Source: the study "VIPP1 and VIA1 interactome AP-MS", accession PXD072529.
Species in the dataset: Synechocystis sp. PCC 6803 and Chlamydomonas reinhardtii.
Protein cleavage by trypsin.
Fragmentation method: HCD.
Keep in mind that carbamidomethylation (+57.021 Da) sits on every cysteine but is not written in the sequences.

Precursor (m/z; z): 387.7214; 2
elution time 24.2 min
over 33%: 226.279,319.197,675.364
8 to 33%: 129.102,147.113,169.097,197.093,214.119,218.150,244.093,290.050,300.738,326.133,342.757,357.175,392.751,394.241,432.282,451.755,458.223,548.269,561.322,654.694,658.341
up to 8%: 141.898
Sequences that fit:
1. VNELTAK	99%
Theoretical neutral mass: 773.4283 Da
Error: -0.1 ppm
Intensity explained: 70%
Bond coverage: 6 of 6
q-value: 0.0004
From protein: Uncharacterized protein (CHLRE_17g707900v5, A8IR98)
Residues: 90-96
Organism: Chlamydomonas reinhardtii
Ions assigned: [(147.11, "y1"), (218.15, "y2"), (319.20, "y3"), (432.28, "y4"), (561.32, "y5"), (675.36, "y6"), (214.12, "b2"), (129.10, "y1-H2O"), (658.34, "y6-NH3"), (197.09, "b2-NH3"), (326.13, "b3-NH3"), (244.09, "internal-NE"), (357.18, "internal-NEL"), (458.22, "internal-NELT")]